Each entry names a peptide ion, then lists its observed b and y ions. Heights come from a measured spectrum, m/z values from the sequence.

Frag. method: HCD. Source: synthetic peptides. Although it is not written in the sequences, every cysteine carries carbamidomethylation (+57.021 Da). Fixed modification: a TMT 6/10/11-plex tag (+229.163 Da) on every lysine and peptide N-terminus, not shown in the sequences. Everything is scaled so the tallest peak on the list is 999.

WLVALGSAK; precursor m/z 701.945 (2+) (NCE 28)
376.276	320	y1
388.247	120	y6^2
416.250	789	b1
447.313	200	y2
529.334	739	b2
534.345	210	y3
591.366	999	y4
628.402	889	b3
699.439	549	b4
704.450	490	y5
775.488	799	y6
812.523	490	b5
869.545	130	b6
874.556	380	y7
956.577	70	b7
987.640	350	y8
1027.614	60	b8

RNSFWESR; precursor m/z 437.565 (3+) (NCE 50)
175.119	999	y1
193.639	290	b1^2
250.661	110	b2^2
262.151	989	y2
289.140	30	y4^2
294.177	170	b3^2
367.711	30	b4^2
386.271	110	b1
391.194	290	y3
460.751	10	b5^2
500.314	40	b2
577.273	210	y4
587.346	60	b3
724.341	30	y5
734.415	40	b4
811.373	20	y6
925.416	20	y7

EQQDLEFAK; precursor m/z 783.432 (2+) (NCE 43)
359.213	959	b1
376.276	559	y1
447.313	390	y2
487.271	450	b2
594.381	330	y3
615.330	170	b3
723.424	130	y4
730.357	999	b4
836.508	130	y5
843.441	190	b5
951.535	50	y6
972.484	270	b6
1079.593	20	y7
1119.552	60	b7
1190.589	40	b8
1207.652	20	y8

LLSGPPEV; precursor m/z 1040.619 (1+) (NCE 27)
343.254	320	b1
344.182	40	y3
441.234	519	y4
456.338	749	b2
498.256	90	y5
543.370	769	b3
600.392	999	b4
697.445	230	b5
698.372	190	y7
923.540	529	b7

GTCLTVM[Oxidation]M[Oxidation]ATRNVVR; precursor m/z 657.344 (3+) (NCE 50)
175.119	999	y1
274.187	130	y2
287.192	180	b1
322.204	250	y5^2
373.256	70	y3
388.239	340	b2
408.246	100	y7^2
487.299	230	y4
548.270	819	b3
661.354	310	b4
762.402	230	b5
861.470	60	b6

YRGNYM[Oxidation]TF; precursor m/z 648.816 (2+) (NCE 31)
166.086	599	y1
267.134	999	y2
360.703	255	b4^2
393.234	100	b1
414.169	89	y3
442.235	511	b5^2
515.753	721	b6^2
549.335	155	b2
566.276	544	b7^2
606.356	122	b3
720.399	222	b4
883.462	355	b5
1030.498	211	b6

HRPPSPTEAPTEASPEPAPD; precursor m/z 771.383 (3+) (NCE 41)
231.098	999	y2
302.135	50	y3
367.229	30	b1
399.187	80	y4
501.788	10	b7^2
523.330	60	b2
566.309	120	b8^2
601.828	130	b9^2
650.354	30	b10^2
700.878	50	b11^2
765.399	190	b12^2
800.918	80	b13^2
844.434	50	b14^2
957.481	20	b16^2
1131.611	50	b8
1202.648	40	b9
1529.791	10	b12

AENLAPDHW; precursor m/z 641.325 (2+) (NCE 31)
205.097	20	y1
301.207	30	b1
342.156	240	y2
430.250	50	b2
457.183	30	y3
539.280	190	b8^2
544.293	210	b3
554.236	230	y4
625.273	40	y5
657.377	430	b4
728.414	999	b5
825.467	20	b6
940.494	719	b7
1077.553	40	b8

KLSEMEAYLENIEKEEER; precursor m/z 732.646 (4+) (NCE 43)
175.119	450	y1
294.218	150	b1^2
304.162	340	y2
350.760	110	b2^2
394.276	200	b3^2
433.204	130	y3
458.797	450	b4^2
460.256	100	y5^2
524.317	300	b5^2
562.247	50	y4
581.319	60	y7^2
587.428	110	b1
588.839	929	b6^2
624.357	999	b7^2
638.341	110	y8^2
702.862	40	y9^2
705.889	360	b8^2
759.404	70	y10^2
762.431	100	b9^2
787.544	40	b3
826.952	100	b10^2
876.454	80	y12^2
883.974	40	b11^2
916.587	60	b4
918.489	30	b17^3
919.505	80	y5
1047.627	40	b5
1048.547	70	y6
1176.670	60	b6
1247.707	100	b7
1275.674	40	y8
1404.717	30	y9
1517.801	30	y10